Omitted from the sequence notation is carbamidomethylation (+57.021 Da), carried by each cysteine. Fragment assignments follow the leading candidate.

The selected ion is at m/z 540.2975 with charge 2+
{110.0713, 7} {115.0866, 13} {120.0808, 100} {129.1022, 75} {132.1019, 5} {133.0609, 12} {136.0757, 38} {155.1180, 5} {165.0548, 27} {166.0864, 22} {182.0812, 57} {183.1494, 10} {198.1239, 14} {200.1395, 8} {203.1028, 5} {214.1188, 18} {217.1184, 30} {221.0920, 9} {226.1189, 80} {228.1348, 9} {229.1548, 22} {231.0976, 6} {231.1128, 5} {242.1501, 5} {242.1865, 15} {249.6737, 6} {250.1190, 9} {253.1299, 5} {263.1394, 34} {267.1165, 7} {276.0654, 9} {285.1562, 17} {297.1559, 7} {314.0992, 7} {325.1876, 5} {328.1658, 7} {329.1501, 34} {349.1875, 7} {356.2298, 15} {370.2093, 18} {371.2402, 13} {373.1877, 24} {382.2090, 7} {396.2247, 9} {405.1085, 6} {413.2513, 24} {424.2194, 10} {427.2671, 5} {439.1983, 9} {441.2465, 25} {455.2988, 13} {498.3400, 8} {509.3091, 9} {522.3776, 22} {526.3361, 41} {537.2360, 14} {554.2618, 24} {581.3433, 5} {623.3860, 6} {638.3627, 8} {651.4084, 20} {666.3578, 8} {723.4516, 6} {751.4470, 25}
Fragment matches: F immonium at 120.08; Y immonium at 136.08; y_1 at 182.08; b_2 at 242.19; NVA internal at 285.16; APQ internal at 297.16; y_2 at 329.15; b_3 at 356.23; PQF internal at 373.19; NVAP internal at 382.21; VAPQ internal at 396.22; KNVA internal at 413.25; y_3-H2O at 439.20; b_8-NH3++ at 441.25; b_4 at 455.30; a_5 at 498.34; b_5-NH3 at 509.31; b_5 at 526.34; y_4-NH3 at 537.24; y_4 at 554.26; b_6 at 623.39; a_7 at 723.45; b_7 at 751.45
Plausible peptides:
1. IKNVAPQFY	99%
Mods: none; Calculated monoisotopic mass: 1078.5811 Da; Mass error: -0.6 ppm; Matched intensity: 47%; Cleavages seen: 7 of 8; Measured neutral mass: 1078.580 Da; Order not shown by the fragments: I1-K2

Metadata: Species of origin: Caenorhabditis elegans. The digestion used chymotrypsin.